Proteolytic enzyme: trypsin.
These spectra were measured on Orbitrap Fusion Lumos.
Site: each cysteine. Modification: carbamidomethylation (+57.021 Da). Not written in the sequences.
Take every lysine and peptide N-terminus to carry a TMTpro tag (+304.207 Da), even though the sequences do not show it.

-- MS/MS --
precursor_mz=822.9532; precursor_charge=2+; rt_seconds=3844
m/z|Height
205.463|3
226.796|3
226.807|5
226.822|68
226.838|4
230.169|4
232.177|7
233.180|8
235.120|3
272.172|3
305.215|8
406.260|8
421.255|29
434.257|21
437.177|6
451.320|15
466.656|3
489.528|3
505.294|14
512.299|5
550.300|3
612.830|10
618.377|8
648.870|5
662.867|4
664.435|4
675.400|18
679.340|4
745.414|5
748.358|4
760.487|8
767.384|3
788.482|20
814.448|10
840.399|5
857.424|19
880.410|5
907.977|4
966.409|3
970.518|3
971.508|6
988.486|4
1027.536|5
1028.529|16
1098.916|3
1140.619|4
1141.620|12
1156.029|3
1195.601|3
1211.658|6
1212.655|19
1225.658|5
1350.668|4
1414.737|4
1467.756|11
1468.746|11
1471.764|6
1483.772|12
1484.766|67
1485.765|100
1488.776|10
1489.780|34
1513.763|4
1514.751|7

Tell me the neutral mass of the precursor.
That works out to 1643.892 Da: (m/z − 1.00728) × 2.

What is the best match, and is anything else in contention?
EALGLPHSDVFR - 99%

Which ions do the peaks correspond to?
- 305.215: tag ion
- 406.260: a1
- 421.255: y3
- 434.257: b1
- 437.177: int. PHSD
- 505.294: b2
- 612.830: b9++
- 618.377: b3
- 675.400: b4
- 760.487: a5
- 788.482: b5
- 814.448: precursor-NH3++
- 840.399: y7-NH3
- 857.424: y7
- 970.518: y8
- 1027.536: y9
- 1140.619: y10
- 1211.658: y11

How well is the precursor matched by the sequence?
By calculation the m/z is 822.9551, which means an error of -2.3 ppm.

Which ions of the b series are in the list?
b1, b2, b3, b4, b5 and b9.

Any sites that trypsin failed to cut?
None.

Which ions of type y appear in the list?
y3, y7, y8, y9, y10 and y11.